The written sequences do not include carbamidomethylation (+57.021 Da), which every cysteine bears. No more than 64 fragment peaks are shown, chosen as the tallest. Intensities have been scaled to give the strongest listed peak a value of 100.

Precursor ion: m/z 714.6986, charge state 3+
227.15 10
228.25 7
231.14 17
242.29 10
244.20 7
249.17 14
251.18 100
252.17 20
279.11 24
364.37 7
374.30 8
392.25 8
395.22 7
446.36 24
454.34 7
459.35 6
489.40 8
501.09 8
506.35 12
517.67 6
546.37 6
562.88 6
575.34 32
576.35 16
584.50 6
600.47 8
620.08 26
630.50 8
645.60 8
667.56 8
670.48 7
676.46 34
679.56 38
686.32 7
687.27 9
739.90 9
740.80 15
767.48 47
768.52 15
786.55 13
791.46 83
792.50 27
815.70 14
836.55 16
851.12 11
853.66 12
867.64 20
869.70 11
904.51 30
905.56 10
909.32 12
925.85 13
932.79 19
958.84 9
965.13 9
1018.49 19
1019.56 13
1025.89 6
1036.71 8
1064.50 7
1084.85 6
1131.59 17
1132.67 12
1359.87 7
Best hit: DYIQKHPELNLSEEGITR
Probability correct: 99%
Other possibilities: none found
Mods: none | Precursor mass error: -0.6 ppm | Matched intensity: 64% | Protein match: Nucleolar transcription factor 1 (UBTF, A0A8V1A889) | Residues: 236-253 | Order taken from the database: D1-Y2, Q4-H6, P7-E8, S12-E13, G15-R18
What each peak is:
251.18,a2
791.46,y7
767.48,b6-H2O
679.56,y12²⁺
676.46,b11²⁺
575.34,y5
904.51,y8
792.50,y7 M+1
620.08,b10²⁺
446.36,y4
279.11,b2
1018.49,y9
932.79,y16²⁺
1131.59,y10
576.35,y5 M+1
768.52,b6-H2O M+1
1019.56,y9 M+1
506.35,b8²⁺
1132.67,y10 M+1
905.56,y8 M+1
687.27,y6-NH3
667.56,b11-H2O²⁺
374.30,b3-H2O
392.25,b3
686.32,y6-H2O
562.88,b9²⁺
584.50,y15³⁺

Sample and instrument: Sample species: Gallus gallus. Protein digestion was performed with trypsin. Mass spectrometer used: LTQ Orbitrap Velos. Expect fragment mass errors of up to 0.5 m/z.